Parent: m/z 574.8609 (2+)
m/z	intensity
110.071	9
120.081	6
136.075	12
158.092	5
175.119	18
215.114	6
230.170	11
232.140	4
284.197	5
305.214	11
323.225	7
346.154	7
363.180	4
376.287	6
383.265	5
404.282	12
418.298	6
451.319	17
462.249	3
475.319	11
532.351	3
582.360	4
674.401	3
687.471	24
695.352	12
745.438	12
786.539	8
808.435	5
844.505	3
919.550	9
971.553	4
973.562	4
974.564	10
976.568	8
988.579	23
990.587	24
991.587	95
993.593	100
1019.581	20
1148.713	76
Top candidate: [TMTpro]-VAVLVMGR - confident
Modified residues: a TMTpro tag on the N-terminus
Chemical formula: C45[13C]7H94N12[15N]2O12S
Calculated monoisotopic mass: 1147.7072 Da
Explained intensity: 36%
Protein match: GDH/6PGL endoplasmic bifunctional protein (H6pd, Q8CFX1)
Taxon: Mus musculus
Precursor neutral mass: 1147.707 Da
Labelled peaks:
110.071	9	unassigned
120.081	6	unassigned
136.075	12	unassigned
158.092	5	y1-NH3
175.119	18	y1
215.114	6	y2-NH3
230.170	11	unassigned
232.140	4	y2
284.197	5	AVL internal
305.214	11	tag ion
323.225	7	unassigned
346.154	7	y3-NH3
363.180	4	y3
376.287	6	a1
383.265	5	AVLV internal
404.282	12	b1
418.298	6	unassigned
451.319	17	unassigned
462.249	3	y4
475.319	11	b2
532.351	3	unassigned
582.360	4	unassigned
674.401	3	y6
687.471	24	b4
695.352	12	unassigned
745.438	12	y7
786.539	8	b5
808.435	5	unassigned
844.505	3	unassigned
919.550	9	unassigned
971.553	4	unassigned
973.562	4	unassigned
974.564	10	unassigned
976.568	8	unassigned
988.579	23	unassigned
990.587	24	unassigned
991.587	95	unassigned
993.593	100	unassigned
1019.581	20	unassigned
1148.713	76	precursor

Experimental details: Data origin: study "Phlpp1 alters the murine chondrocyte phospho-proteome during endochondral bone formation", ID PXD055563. Source organism: Mus musculus. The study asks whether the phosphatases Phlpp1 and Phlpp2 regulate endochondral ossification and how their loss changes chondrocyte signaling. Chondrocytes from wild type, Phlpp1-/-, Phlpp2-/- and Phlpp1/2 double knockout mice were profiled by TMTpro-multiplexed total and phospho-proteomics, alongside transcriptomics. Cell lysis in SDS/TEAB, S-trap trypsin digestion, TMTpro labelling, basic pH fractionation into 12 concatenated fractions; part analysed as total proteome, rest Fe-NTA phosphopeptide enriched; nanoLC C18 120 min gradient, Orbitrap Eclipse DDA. The sample: material: chondrocytes; extract: total protein (unenriched); fraction: 09. Peptides were produced with trypsin as the protease.